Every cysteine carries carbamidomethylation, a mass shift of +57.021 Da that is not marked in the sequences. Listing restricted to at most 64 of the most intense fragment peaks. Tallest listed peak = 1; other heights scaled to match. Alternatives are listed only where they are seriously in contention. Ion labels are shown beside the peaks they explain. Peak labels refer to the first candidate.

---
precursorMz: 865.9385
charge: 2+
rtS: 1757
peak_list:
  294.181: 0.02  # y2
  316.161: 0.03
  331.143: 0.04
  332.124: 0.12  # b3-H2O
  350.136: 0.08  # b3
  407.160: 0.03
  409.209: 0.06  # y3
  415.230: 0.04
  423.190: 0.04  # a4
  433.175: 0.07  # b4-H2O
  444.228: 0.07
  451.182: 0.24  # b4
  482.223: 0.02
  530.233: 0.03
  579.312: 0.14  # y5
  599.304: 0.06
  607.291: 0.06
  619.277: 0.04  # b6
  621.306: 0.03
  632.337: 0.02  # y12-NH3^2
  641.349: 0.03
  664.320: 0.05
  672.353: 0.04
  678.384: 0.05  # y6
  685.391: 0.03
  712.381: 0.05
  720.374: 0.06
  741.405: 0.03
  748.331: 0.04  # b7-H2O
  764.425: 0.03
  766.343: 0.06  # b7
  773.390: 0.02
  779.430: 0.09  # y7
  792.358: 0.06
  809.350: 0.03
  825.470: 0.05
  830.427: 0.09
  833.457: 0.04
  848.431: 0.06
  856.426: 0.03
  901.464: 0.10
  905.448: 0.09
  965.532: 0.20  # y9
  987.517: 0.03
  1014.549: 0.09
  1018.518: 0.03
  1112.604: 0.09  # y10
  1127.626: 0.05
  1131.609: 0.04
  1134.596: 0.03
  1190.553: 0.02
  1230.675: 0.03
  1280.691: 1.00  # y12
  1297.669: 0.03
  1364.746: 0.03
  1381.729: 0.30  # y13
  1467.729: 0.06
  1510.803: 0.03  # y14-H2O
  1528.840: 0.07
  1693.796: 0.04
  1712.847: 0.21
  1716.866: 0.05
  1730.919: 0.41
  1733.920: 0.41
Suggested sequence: DSFTPAFVSTVGIDFK
How sure: very strong
Modified residues: none; Elemental formula: C81H119N17O25; Calculated monoisotopic mass: 1729.8563 Da; Mass error: +3.5 ppm; Intensity explained: 48%; Bonds covered: 9 of 15; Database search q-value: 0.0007; Peptide ends: one end was not made by the enzyme; Order not fixed by the main ion series: D1-F3, P5-A6, V8-S9, G12-I13, F15-K16

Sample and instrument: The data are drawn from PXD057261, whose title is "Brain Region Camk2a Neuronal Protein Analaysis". Sampled organism(s): Mus musculus. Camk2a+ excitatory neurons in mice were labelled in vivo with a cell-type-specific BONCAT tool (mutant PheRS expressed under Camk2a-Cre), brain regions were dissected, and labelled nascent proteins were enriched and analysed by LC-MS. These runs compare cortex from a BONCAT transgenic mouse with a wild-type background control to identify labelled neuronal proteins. Sample details: extract: BONCAT-labelled protein enrichment (DBCO beads). Digestion was done with trypsin. Acquired on timsTOF Pro.